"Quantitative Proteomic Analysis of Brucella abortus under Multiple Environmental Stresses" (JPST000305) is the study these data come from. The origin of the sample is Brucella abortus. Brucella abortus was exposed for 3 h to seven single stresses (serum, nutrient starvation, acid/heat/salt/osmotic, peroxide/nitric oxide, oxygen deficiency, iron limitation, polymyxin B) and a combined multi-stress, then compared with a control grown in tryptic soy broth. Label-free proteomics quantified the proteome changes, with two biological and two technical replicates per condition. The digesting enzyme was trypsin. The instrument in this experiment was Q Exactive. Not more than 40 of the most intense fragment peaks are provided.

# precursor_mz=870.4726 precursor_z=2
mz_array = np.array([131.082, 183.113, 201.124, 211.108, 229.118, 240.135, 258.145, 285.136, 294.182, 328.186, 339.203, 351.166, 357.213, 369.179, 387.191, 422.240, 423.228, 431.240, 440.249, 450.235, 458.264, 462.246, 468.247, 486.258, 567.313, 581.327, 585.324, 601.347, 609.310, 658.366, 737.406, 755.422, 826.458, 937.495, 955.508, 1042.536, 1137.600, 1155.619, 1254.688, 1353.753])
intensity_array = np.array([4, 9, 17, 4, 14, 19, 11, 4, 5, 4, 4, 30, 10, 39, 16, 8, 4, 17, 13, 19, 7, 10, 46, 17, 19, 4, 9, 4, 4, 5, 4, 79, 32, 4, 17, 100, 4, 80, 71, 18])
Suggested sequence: EVGTVVISEAPGGLHFK, firm, 99%
Modified residues: none | Formula: C79H126N20O24 | Precursor mass error: +3.0 ppm | Backbone bonds with an ion: 12 of 16 | Protein match: Superoxide dismutase [Cu-Zn] (sodC, P15453) | Protein's organism: Brucella abortus | Measured neutral mass: 1738.931 Da
Peaks accounted for:
201.12 → a2
211.11 → b2-H2O
229.12 → b2
258.15 → a3
285.14 → internal HF
294.18 → y2
357.21 → internal VGTV
369.18 → b4-H2O
387.19 → b4
431.24 → y3
458.26 → a5
462.25 → internal PGGLH
468.25 → b5-H2O
486.26 → b5
567.31 → b6-H2O
585.32 → b6
601.35 → y5
658.37 → y6
755.42 → y7
826.46 → y8
937.50 → y9-H2O
955.51 → y9
1042.54 → y10
1137.60 → y11-H2O
1155.62 → y11
1254.69 → y12
1353.75 → y13